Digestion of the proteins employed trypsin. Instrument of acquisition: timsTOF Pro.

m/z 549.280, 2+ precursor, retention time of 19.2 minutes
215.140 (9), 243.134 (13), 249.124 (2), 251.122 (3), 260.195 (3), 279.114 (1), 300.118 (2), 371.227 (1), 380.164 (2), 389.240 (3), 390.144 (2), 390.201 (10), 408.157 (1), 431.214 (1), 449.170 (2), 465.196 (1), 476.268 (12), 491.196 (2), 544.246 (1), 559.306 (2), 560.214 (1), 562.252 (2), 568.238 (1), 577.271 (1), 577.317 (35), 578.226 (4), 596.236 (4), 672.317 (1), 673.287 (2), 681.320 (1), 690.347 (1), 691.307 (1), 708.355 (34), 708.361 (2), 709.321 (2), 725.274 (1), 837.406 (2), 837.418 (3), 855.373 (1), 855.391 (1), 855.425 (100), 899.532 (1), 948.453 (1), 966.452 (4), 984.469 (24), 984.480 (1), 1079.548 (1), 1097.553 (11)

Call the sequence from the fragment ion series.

With m/z 549.280 and charge 2+, the precursor has a neutral mass of 1096.545 Da.

y ions, from the C-terminus, starting at water plus a proton (19.018):
y2 260.195: +241.177 = possibly K + L/I
y3 389.240: +129.045 = E
y4 476.268: +87.028 = S
y5 577.317: +101.049 = T
y6 708.361: +131.044 = M
y7 855.425: +147.064 = F
y8 984.469: +129.044 = E
Gap between the last y ion and the whole peptide (MH+): 113.08 = L/I

b ladder, read from the N-terminal end, beginning with a proton (1.007):
b2 243.134: +242.127 = possibly E + L/I, or K + N
b3 390.201: +147.067 = F
b(n) 709.321: +319.120 = a gap, left open
Delta (MH+ - H2O - last b): 370.22 = a gap, left open

From these steps alone: LEFMTSE[241.177]. Mass does not tell L from I, so L stands for either.

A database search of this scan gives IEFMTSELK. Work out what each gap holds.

241.177 Da is LK, whose residues add up to 241.179.
Total: 1096.547 Da calculated, 1096.545 Da from the precursor.

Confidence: almost certain, 99%
Ion assignments: 215.140 (a2), 243.134 (b2), 251.122 (internal FM-CO), 260.195 (y2), 279.114 (internal FM), 371.227 (y3-H2O), 380.164 (internal FMT), 389.240 (y3), 390.144 (internal EFM-H2O), 390.201 (b3), 408.157 (internal EFM), 431.214 (internal TSEL), 449.170 (internal MTSE), 476.268 (y4), 559.306 (y5-H2O), 577.317 (y5), 690.347 (y6-H2O), 691.307 (b6-H2O), 708.361 (y6), 709.321 (b6), 837.418 (y7-H2O), 855.425 (y7), 966.452 (y8-H2O), 984.469 (y8), 1097.553 (prec)